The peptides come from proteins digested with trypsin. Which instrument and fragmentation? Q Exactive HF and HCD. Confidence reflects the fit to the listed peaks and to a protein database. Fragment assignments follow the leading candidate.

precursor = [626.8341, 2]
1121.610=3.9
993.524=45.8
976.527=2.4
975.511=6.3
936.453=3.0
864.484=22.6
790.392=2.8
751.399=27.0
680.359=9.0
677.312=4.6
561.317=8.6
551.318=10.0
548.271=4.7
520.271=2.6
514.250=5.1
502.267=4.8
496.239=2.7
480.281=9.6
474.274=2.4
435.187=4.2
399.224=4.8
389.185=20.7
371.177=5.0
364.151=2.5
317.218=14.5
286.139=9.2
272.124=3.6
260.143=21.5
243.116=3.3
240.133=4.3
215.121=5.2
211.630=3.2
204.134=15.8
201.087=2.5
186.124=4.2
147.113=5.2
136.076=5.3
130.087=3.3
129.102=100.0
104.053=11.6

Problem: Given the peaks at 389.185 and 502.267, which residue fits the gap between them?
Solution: The gap equals 113.082 and corresponds to leucine or isoleucine (L/I), which has a residue mass of 113.084.

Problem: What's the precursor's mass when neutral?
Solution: In daltons, 1251.654, from (m/z − 1.00728) × 2.

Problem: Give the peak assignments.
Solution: {"imm M": 104.053, "y1-H2O": 129.102, "y1-NH3": 130.087, "imm Y": 136.076, "y1": 147.113, "y2-H2O": 186.124, "internal-AE": 201.087, "y2": 204.134, "b2-NH3": 243.116, "b2": 260.143, "internal-AEA": 272.124, "y3": 317.218, "internal-EAY": 364.151, "b3-H2O": 371.177, "b3": 389.185, "internal-AEAY": 435.187, "a4": 474.274, "y4": 480.281, "b4": 502.267, "y5": 551.318, "y10 2+": 561.317, "y6": 680.359, "y7": 751.399, "y8": 864.484, "b8": 936.453, "y9-H2O": 975.511, "y9": 993.524, "y10": 1121.610}

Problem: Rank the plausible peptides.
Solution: {"MKEIAEAYLGK": "99%"}

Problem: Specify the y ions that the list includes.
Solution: y1, y2, y3, y4, y5, y6, y7, y8, y9 and y10.

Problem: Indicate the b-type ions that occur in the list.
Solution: b2, b3, b4 and b8.

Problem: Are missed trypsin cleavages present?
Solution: n = 1; after K2.